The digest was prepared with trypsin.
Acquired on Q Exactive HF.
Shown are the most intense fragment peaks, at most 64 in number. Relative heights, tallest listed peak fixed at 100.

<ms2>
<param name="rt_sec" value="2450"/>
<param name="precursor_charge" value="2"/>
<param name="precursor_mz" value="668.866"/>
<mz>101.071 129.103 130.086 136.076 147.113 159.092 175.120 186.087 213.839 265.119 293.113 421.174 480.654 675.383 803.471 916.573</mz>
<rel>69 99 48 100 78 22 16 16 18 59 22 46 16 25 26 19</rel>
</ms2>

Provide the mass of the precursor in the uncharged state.
First m/z − 1.00728, then × 2: 1335.717 Da.

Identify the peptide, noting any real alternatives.
YEQIKTQWLK, 99%

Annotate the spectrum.
y1 = 147.113; y5 = 675.383; y6 = 803.471; y7 = 916.573; b2 = 293.113; b3 = 421.174; y1-H2O = 129.103; y1-NH3 = 130.086; a2 = 265.119; Imm-Q = 101.071; Imm-Y = 136.076; Imm-W = 159.092

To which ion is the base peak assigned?
Peak m/z 136.076 -> Imm-Y: the immonium ion of tyrosine.

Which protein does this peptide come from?
Protoporphyrinogen oxidase (F6W70_01310, A0AAD3ZYL8, Microbacterium maritypicum), residues 26 to 35; number of other genes with the same peptide: 2.

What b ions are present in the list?
b2 and b3.

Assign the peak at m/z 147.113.
m/z 147.113 = y1; the last residue (K), charge 1+.